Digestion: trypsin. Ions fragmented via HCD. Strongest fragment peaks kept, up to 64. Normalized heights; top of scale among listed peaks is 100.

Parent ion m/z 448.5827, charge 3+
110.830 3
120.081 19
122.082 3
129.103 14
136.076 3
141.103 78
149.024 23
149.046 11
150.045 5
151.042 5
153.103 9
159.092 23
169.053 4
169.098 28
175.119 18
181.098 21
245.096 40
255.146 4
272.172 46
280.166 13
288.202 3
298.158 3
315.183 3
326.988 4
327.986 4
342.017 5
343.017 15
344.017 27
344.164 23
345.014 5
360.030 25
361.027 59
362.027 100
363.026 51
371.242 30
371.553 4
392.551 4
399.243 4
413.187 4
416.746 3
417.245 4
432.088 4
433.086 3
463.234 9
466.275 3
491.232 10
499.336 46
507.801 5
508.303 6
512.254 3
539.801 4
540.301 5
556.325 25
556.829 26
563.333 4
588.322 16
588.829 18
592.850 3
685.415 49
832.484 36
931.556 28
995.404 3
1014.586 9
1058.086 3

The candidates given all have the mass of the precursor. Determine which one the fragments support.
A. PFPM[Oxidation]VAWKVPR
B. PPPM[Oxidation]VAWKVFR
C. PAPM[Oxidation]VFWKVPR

C. Match counts for b and y ions: 5 for A, 1 for B and 14 for C.

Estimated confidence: 99%
Explained peaks: y(1) +R at 175.119 | y(2) +P at 272.172 | y(3) +V at 371.242 | y(4) +K at 499.336 | y(5) +W at 685.415 | y(6) +F at 832.484 | y(6)(2+) at 416.746 | y(7) +V at 931.556 | y(7)(2+) at 466.275 | y(8)(2+) +M[Oxidation] at 539.801 | y(9)(2+) +P at 588.322 | y(9)(3+) at 392.551 | b(2) +PA at 169.098 | b(4) +PM[Oxidation] at 413.187 | b(5) +V at 512.254 | y(2)-17 at 255.146 | y(8)-64 at 1014.586 | y(8)-64(2+) at 507.801 | y(9)-64(2+) at 556.325 | a(2) at 141.103 | int. PM[Oxidation] at 245.096 | int. WK at 315.183 | int. PM[Oxidation]V at 344.164 | int. PM[Oxidation]VF at 491.232 | immonium F at 120.081 | immonium W at 159.092 | y(8)-64(2+) isotope at 508.303 | y(8)(2+) isotope at 540.301 | y(9)-64(2+) isotope at 556.829 | y(9)(2+) isotope at 588.829